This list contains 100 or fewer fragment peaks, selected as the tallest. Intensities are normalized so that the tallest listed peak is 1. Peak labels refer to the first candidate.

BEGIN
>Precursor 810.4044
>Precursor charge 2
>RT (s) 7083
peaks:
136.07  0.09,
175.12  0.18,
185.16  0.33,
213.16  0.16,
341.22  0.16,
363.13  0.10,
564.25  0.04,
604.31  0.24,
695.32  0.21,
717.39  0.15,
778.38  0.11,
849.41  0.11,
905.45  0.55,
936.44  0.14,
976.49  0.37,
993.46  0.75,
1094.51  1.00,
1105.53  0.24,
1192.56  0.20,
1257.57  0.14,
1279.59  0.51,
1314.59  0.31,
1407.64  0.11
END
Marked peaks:
175.12	y1 +R
604.31	y5
717.39	y6 +L
905.45	y8 +GM
976.49	y9 +A
1105.53	y10 +E
1192.56	y11 +S
1279.59	y12 +S
1407.64	y13 +Q
213.16	b2 +IV
341.22	b3 +Q
695.32	y13-H2O^2+
185.16	a2
Likeliest peptide: IVQSSEAGMLSQVDR
Confidence: 70%
Other possibilities: LVQSSEAGMLSQVDR (confidence 30%)
These differ only by I and L, which have the same mass.
Observed mass: 1618.794 Da
Apparently also in the isolation window: SSMGYTGSATIEEMR (2+, m/z 810.35): b4 363.13, y4 564.25, y6 778.38, y7 849.41, y8 936.44, y9 993.46, y10 1094.51, y11 1257.57

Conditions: Sample: Pseudomonas putida KT2440. Proteins were proteolysed with trypsin. The measurements were made on LTQ Orbitrap XL.